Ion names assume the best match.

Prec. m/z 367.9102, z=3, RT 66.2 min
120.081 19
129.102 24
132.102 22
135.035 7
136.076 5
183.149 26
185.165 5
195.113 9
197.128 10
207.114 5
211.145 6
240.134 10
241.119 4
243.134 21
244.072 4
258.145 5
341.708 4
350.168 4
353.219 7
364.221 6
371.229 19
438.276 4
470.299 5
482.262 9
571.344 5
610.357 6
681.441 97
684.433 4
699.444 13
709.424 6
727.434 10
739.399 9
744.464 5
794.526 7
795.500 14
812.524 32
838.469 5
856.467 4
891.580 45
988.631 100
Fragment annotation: y1 +L at 132.102 | y6 at 681.441 | y7 +L at 794.526 | y8 +P at 891.580 | y9 +P at 988.631 | b2 +LP at 211.145 | a2 at 183.149 | internal-PP at 195.113
Rank 1: LPPLPKRPAL (99%)
Chemical formula: C53H92N14O11
Monoisotopic mass: 1100.7070 Da
Mass error: +1.6 ppm
Explained intensity: 52%
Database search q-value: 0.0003
Source protein: Muscleblind-like protein 1 (MBNL1, Q9NR56)
Location: 294-303
Neutral mass: 1100.709 Da

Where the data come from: The origin of the sample is Homo sapiens. The sample: material: primary tumor tissue (colon); clinical group: colorectal adenocarcinoma; extract: HLA class I peptides (W6/32 immunoprecipitation). No protease step here; the peptides were measured undigested. Recorded on Orbitrap Ascend.